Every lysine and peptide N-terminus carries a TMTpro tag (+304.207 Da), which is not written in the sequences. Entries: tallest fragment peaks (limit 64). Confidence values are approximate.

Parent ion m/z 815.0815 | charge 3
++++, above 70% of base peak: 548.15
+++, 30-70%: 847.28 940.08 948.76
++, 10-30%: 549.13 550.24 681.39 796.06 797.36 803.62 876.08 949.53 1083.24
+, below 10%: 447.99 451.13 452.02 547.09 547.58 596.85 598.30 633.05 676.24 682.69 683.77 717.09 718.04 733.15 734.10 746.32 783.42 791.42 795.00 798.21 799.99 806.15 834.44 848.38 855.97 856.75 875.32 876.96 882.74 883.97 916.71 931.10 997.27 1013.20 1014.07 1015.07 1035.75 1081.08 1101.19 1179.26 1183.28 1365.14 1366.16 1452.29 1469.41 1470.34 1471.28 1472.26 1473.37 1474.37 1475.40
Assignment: DDM[+15.9949]AFLSYTSGTTGQPK, 0.99
Error: -0.3 ppm | Bond coverage: 7 of 16 | Neutral mass: 2442.223 Da | Order taken from the database: D1-L6, S7-T9, S10-T12
Fragment ions: 451.13 y1 | 548.15 y2 | 676.24 y3 | 733.15 y4 | 834.44 y5 | 1013.20 b6 | 682.69 b9++ | 855.97 b13++ | 948.76 b15++ | 796.06 b12-H2O++ | 847.28 b13-H2O++ or b13-NH3++ | 549.13 y2 13C

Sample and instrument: Sample species: Bacillus phage SPO1. Conditions of this sample: material: phage-infected cell lysate; extract: soluble protein after heat treatment (PISA); multiplexed conditions: buffer control, 3′3′-cGAMP 200 µM, 3′3′-cGG 200 µM; heat gradient 48–58 °C. Digestion was done with trypsin. Spectra were acquired by CID fragmentation; the instrument was Orbitrap Eclipse. Expect fragment mass errors of up to 0.5 m/z.